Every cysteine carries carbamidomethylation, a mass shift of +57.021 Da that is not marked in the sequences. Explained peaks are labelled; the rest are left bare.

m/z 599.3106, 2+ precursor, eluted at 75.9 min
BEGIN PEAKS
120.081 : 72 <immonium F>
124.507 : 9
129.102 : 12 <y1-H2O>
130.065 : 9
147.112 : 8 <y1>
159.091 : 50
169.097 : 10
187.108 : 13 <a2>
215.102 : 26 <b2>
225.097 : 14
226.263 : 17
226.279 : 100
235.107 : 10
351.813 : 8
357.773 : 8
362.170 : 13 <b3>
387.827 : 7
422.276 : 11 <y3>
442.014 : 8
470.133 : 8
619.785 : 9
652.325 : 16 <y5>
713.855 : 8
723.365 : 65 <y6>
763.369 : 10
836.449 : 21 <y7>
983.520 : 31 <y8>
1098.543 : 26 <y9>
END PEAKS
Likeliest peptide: VDFLADDFKK
Match confidence: very strong
Elemental formula: C56H84N12O17
Precursor mass error: -0.9 ppm
Intensity explained: 52%
Bond coverage: 7 of 9
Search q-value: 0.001
Neutral mass: 1196.607 Da
Cleavage: one end was not made by the enzyme

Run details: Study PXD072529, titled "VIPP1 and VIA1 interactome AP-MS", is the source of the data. Species listed for the study: Synechocystis sp. PCC 6803 and Chlamydomonas reinhardtii. Digitonin lysis, anti-VIPP1 (Protein A Dynabeads) or anti-FLAG M2 immunoprecipitation, SDS-PAGE, in-gel reduction, alkylation and trypsin digestion; nano-LC C18 with Orbitrap Exploris 480 FAIMS DDA or Orbitrap Astral DIA. Sample details: extract: co-immunoprecipitation eluate, in-gel trypsin digest. The enzyme used for digestion was trypsin. Fragmented using HCD.